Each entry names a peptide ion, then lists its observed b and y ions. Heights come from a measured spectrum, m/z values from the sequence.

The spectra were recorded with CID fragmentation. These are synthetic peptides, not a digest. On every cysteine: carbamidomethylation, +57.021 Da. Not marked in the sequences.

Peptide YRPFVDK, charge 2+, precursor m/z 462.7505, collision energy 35
147.113[19%] <y1> | 262.140[27%] <y2> | 303.168[36%] <y5(2+)> | 320.172[32%] <b2> | 332.184[2%] <b5(2+)> | 361.208[6%] <y3> | 381.219[4%] <y6(2+)> | 389.698[5%] <b6(2+)> | 417.224[2%] <b3> | 508.277[2%] <y4> |
564.293[16%] <b4> | 605.329[41%] <y5> | 663.361[61%] <b5> | 761.430[3%] <y6> | 778.388[100%] <b6>

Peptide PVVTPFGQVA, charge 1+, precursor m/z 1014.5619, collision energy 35
397.245[2%] <b4> | 521.272[2%] <y5> | 618.325[100%] <y6> | 641.366[7%] <b6> | 698.387[7%] <b7> | 719.372[57%] <y7> | 818.441[6%] <y8> | 826.446[39%] <b8> | 925.514[99%] <b9>

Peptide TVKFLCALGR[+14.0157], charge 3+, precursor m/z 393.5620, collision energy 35
180.124[2%] <y3(2+)> | 189.135[8%] <y1> | 201.123[13%] <b2> | 215.642[2%] <y4(2+)> | 246.156[17%] <y2> | 295.189[7%] <b5(2+)> | 329.218[2%] <b3> | 352.200[3%] <y6(2+)> | 359.240[17%] <y3> | 375.204[41%] <b6(2+)> |
410.723[11%] <b7(2+)> | 425.734[2%] <y7(2+)> | 430.277[20%] <y4> | 467.265[10%] <b8(2+)> | 476.287[9%] <b4> | 489.781[100%] <y8(2+)> | 539.315[5%] <y9(2+)> | 589.371[3%] <b5> | 590.308[3%] <y5> | 749.401[1%] <b6> |
820.439[3%] <b7>

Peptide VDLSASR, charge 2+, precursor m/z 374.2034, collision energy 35
175.119[2%] <y1> | 215.103[55%] <b2> | 262.151[6%] <y2> | 267.156[8%] <y5(2+)> | 324.669[1%] <y6(2+)> | 328.187[22%] <b3> | 333.188[26%] <y3> | 415.219[6%] <b4> | 420.220[44%] <y4> | 486.256[3%] <b5> |
533.304[100%] <y5> | 648.331[13%] <y6>

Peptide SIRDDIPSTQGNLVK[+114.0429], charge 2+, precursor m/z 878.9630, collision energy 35
261.156[7%] <y1> | 357.224[2%] <b3> | 360.224[9%] <y2> | 472.251[2%] <b4> | 473.308[3%] <y3> | 585.791[2%] <b11(2+)> | 587.351[38%] <y4> | 642.813[2%] <b12(2+)> | 644.373[9%] <y5> | 699.355[7%] <b13(2+)> |
700.362[100%] <b6> | 700.854[17%] <y12(2+)> | 748.889[3%] <b14(2+)> | 772.431[2%] <y6> | 778.905[6%] <y13(2+)> | 797.415[7%] <b7> | 835.447[2%] <y14(2+)> | 884.447[1%] <b8> | 960.511[2%] <y8> | 985.495[7%] <b9> |
1057.564[88%] <y9> | 1113.553[16%] <b10> | 1170.648[9%] <y10> | 1284.618[5%] <b12> | 1285.675[4%] <y11> | 1397.702[12%] <b13> | 1400.702[1%] <y12> | 1496.770[32%] <b14>

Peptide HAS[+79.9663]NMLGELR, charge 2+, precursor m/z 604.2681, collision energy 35
175.119[6%] <y1> | 209.103[100%] <b2> | 288.203[69%] <y2> | 294.179[2%] <y5(2+)> | 311.096[2%] <b5(2+)> | 359.699[4%] <y6(2+)> | 367.638[6%] <b6(2+)> | 376.102[4%] <b3> | 417.246[9%] <y3> | 460.670[7%] <b8(2+)> |
474.267[55%] <y4> | 490.145[14%] <b4> | 500.220[10%] <y8(2+)> | 517.212[10%] <b9(2+)> | 535.739[14%] <y9(2+)> | 587.351[67%] <y5> | 621.185[14%] <b5> | 718.392[20%] <y6> | 734.269[34%] <b6> | 791.291[4%] <b7> |
832.435[57%] <y7> | 920.333[48%] <b8> | 999.433[50%] <y8> | 1033.417[11%] <b9> | 1070.470[8%] <y9>